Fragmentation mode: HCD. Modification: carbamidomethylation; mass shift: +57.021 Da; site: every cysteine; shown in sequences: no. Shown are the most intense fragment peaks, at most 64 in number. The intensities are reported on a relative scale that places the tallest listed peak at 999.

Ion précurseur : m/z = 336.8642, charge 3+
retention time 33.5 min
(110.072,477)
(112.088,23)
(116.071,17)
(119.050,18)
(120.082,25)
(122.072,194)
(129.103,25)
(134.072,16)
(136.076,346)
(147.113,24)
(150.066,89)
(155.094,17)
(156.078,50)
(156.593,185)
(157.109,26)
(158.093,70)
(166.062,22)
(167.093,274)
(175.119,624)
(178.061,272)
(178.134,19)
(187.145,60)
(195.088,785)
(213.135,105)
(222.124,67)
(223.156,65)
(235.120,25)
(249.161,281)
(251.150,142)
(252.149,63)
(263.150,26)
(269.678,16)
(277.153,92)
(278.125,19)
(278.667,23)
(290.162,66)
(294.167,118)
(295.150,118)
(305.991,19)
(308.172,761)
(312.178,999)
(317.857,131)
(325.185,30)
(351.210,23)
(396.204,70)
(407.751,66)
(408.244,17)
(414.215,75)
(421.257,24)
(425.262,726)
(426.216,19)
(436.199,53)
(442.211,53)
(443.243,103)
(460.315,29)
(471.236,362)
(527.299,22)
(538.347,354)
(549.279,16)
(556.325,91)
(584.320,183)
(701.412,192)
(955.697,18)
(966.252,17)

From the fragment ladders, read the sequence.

For precursor m/z 336.8642 and charge 3+: neutral mass 1007.571 Da.

y series, C-terminal end first, starting from the mass of water plus a proton (19.018):
y1 175.119: +156.101 = R
y2 312.178: +137.059 = H
y3 425.262: +113.084 = L/I
y4 538.347: +113.085 = L/I
y5 701.412: +163.065 = Y
From the final y ion to the whole peptide (MH+): 307.17 = a gap of unknown composition

b ions read from the N-terminal end; the starting point is a proton (1.007):
b2 195.088: +194.081 = a gap consistent with G + H
b3 308.172: +113.084 = L/I
b4 471.236: +163.064 = Y
b5 584.320: +113.084 = L/I
From the last b ion to the whole peptide (MH+, less water): 406.25 = a gap of unknown composition

That gives {194.081}LYLLHR; these steps do not settle the rest. Any L could be I.

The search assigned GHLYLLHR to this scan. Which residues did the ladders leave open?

GH accounts for the 194.081 gap (calc. 194.080).
Its calculated mass is 1007.566 Da, and the precursor gives 1007.571.

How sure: 99%
Ion assignments:
110.072 imm. H
112.088 imm. R-NH3
136.076 imm. Y
156.593 y2++
157.109 y1-H2O+
158.093 y1-NH3+
167.093 a2+
175.119 y1+
195.088 b2+
213.135 y3++
223.156 int HL-CO
249.161 int LY-CO
251.150 int HL
269.678 y4++
277.153 int LY
290.162 b3-H2O+
294.167 y2-H2O+
295.150 y2-NH3+
308.172 b3+
312.178 y2+
317.857 y7+++
351.210 y5++
407.751 y6++
414.215 int HLY
425.262 y3+
443.243 a4+
471.236 b4+
527.299 int HLYL
538.347 y4+
556.325 a5+
584.320 b5+
701.412 y5+